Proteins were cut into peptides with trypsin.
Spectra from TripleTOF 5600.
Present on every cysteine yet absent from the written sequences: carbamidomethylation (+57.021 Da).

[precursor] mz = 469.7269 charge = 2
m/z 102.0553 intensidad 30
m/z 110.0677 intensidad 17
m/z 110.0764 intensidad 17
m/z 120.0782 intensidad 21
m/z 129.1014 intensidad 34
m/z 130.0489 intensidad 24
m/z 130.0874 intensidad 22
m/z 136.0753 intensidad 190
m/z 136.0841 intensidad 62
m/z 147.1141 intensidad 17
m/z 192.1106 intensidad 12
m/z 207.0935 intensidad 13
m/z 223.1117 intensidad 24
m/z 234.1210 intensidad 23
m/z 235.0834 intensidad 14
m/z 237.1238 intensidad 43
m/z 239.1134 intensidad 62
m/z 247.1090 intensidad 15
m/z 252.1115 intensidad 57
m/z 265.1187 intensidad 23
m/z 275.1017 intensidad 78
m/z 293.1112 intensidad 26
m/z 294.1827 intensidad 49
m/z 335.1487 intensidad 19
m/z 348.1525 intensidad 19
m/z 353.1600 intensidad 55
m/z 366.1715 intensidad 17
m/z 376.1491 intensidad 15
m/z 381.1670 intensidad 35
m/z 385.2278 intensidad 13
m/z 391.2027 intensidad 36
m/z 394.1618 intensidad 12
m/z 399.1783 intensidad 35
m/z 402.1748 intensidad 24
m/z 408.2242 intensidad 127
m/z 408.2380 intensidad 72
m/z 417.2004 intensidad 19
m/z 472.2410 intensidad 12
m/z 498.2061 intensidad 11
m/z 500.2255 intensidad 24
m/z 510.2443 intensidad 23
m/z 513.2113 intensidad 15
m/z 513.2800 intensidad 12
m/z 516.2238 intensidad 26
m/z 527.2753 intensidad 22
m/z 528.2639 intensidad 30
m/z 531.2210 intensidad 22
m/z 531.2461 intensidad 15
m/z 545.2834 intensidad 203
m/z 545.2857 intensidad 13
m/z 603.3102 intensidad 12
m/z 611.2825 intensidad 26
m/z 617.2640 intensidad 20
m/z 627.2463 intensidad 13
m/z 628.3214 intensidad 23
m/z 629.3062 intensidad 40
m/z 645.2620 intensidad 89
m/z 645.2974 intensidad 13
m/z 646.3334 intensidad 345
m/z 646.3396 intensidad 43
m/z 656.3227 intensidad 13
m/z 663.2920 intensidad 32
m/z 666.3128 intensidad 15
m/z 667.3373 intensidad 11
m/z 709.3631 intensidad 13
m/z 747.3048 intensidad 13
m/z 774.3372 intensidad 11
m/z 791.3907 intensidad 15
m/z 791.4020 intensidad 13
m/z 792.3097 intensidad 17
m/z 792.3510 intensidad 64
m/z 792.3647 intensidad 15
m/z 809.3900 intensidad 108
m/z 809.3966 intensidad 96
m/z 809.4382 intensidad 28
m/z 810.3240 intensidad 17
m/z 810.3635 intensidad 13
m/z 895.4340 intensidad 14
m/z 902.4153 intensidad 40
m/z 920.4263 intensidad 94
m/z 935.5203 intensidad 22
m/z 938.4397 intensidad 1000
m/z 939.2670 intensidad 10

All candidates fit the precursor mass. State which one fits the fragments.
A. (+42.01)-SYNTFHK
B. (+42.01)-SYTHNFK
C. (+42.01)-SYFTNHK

B: (+42.01)-SYTHNFK.

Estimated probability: 99%
Annotated peaks: 102.0553 is a1, 120.0782 is imm(F), 129.1014 is y1-H2O, 130.0489 is b1, 130.0874 is y1-NH3, 136.0753 is imm(Y), 147.1141 is y1, 265.1187 is a2, 275.1017 is b2-H2O, 293.1112 is b2, 294.1827 is y2, 335.1487 is int THN-H2O, 353.1600 is int THN, 366.1715 is a3, 376.1491 is b3-H2O, 391.2027 is y3-NH3, 394.1618 is b3, 399.1783 is int HNF, 402.1748 is int YTH, 408.2242 is y3, 500.2255 is int THNF, 513.2113 is b4-H2O, 516.2238 is int YTHN, 527.2753 is y4-H2O, 528.2639 is y4-NH3, 531.2210 is b4, 545.2834 is y4, 627.2463 is b5-H2O, 628.3214 is y5-H2O, 629.3062 is y5-NH3, 645.2620 is b5, 646.3334 is y5, 791.3907 is y6-H2O, 792.3647 is y6-NH3, 809.3966 is y6, 938.4397 is p